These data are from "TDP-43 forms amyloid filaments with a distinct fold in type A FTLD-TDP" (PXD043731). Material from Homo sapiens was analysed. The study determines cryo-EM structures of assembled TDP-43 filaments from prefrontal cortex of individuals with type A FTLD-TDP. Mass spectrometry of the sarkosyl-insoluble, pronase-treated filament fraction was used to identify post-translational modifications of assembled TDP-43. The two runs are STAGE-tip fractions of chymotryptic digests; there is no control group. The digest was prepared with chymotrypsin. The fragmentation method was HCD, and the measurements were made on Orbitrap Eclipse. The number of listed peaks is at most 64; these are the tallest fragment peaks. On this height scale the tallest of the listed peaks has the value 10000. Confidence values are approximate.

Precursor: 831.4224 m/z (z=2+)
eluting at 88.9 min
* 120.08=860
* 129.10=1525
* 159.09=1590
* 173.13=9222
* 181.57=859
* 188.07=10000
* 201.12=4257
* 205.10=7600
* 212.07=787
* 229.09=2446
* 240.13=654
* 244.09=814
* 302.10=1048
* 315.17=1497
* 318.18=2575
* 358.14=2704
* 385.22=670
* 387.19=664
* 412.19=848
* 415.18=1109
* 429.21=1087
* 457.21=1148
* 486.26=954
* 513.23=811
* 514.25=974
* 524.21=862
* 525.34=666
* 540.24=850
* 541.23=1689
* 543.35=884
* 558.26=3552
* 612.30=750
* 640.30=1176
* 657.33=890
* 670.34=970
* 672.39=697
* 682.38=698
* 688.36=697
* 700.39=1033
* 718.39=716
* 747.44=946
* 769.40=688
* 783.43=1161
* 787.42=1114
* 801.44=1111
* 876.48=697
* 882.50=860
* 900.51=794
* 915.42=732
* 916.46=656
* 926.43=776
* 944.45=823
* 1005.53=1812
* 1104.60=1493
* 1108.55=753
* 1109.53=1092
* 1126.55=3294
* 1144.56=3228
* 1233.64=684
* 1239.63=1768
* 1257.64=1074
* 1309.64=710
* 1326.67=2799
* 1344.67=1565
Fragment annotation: [(205.10, "y1"), (318.18, "y2"), (747.44, "y6"), (876.48, "y7"), (1005.53, "y8"), (1104.60, "y9"), (1233.64, "y10"), (201.12, "b2"), (315.17, "b3"), (429.21, "b4"), (558.26, "b5"), (657.33, "b6"), (915.42, "b8"), (1144.56, "b10"), (1257.64, "b11"), (1344.67, "b12"), (412.19, "b4-17"), (540.24, "b5-18"), (541.23, "b5-17"), (640.30, "b6-17"), (1126.55, "b10-18"), (1239.63, "b11-18"), (1326.67, "b12-18"), (173.13, "a2"), (229.09, "NN internal"), (244.09, "NE internal"), (358.14, "NNE internal"), (387.19, "EEK internal"), (457.21, "NNEV internal"), (486.26, "VEEK internal"), (159.09, "imm(W)")]
Proposed sequence: SINNEVEEKTISIW, probability 99%
Calculated mass: 1660.8308 Da
Bonds covered: 11 of 13
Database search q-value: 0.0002
Protein match: Mitogen-activated protein kinase kinase kinase 5 (MAP3K5, Q99683)
Position in protein: 576-589
Organism: Homo sapiens
Neutral mass: 1660.830 Da
Order not shown by the fragments: S1-I2, K9-T10